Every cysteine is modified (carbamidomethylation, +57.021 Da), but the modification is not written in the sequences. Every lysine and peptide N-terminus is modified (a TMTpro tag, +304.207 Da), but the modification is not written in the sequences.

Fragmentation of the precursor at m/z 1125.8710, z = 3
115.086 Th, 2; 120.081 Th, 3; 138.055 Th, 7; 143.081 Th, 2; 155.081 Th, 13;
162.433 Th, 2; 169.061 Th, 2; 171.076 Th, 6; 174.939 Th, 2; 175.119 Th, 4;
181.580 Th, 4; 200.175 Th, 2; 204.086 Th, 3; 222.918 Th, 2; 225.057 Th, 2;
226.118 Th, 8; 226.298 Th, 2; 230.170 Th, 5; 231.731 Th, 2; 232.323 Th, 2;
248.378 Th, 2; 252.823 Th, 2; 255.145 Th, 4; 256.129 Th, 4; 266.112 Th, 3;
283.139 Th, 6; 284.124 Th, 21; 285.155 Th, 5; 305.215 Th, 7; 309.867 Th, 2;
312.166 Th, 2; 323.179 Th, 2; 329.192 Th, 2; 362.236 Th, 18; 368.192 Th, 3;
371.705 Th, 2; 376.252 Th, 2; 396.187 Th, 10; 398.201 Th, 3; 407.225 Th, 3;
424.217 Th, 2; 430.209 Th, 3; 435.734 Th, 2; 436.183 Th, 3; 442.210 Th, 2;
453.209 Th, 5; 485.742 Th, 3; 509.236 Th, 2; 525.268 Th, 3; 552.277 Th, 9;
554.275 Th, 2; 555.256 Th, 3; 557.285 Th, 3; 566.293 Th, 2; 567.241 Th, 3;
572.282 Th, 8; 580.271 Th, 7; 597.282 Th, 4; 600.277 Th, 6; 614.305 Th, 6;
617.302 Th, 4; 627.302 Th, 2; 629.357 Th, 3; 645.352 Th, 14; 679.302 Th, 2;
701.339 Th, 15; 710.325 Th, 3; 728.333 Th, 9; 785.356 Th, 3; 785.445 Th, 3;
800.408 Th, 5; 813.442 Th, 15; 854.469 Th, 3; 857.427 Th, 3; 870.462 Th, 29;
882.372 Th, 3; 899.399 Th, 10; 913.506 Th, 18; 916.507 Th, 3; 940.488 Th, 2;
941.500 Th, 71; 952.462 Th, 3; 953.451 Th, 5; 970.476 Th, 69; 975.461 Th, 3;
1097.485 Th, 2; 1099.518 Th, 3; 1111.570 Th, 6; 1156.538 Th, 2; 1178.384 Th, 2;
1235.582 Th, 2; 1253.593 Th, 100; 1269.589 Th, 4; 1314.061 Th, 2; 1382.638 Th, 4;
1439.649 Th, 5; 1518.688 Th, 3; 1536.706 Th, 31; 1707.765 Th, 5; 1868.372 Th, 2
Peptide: GP(+15.99)P(+15.99)GPAGAP(+15.99)GPQGFQGNPGEPGEP(+15.99)GVSGPMGPR (likely, 65%) or GPP(+15.99)GP(+15.99)AGAP(+15.99)GPQGFQGNPGEPGEP(+15.99)GVSGPMGPR (long shot, 10%) or another sequence or form (long shot, 25%)
Localization is not certain.
What each peak is (top candidate): 175.119 y1; 329.192 y3; 557.285 y5; 614.305 y6; 701.339 y7; 800.408 y8; 857.427 y9; 970.476 y10; 485.742 y10++; 1099.518 y11; 1156.538 y12; 1253.593 y13; 627.302 y13++; 1382.638 y14; 1439.649 y15; 1536.706 y16; 1707.765 y18; 362.236 b1; 645.352 b4; 813.442 b6; 870.462 b7; 941.500 b8; 1111.570 b10; 255.145 y2-NH3; 312.166 y3-NH3; 597.282 y6-NH3; 952.462 y10-H2O; 953.451 y10-NH3; 1235.582 y13-H2O; 1518.688 y16-H2O; 785.445 a6; 913.506 a8; 143.081 int(P(+15.99)G-CO); 155.081 int(GP); 171.076 int(P(+15.99)G); 226.118 int(PQ); 283.139 int(GPQ); 284.124 int(P(+15.99)P(+15.99)G); 396.187 int(P(+15.99)GPQ); 430.209 int(PQGF); 453.209 int(P(+15.99)GPQG); 509.236 int(P(+15.99)P(+15.99)GPAG); 567.241 int(PGEPGE); 600.277 int(P(+15.99)GPQGF); 120.081 imm F; 305.215 whole tag

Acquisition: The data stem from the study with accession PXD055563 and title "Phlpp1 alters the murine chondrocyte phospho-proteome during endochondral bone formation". The analysed material came from Mus musculus. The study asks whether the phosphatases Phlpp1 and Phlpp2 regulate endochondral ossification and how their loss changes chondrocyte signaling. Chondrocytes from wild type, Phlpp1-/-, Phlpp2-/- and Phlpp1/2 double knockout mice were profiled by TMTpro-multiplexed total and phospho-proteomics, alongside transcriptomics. The sample: material: chondrocytes; extract: total protein (unenriched); fraction: 04. Digestion enzyme: trypsin. The instrument in this experiment was Orbitrap Fusion Lumos.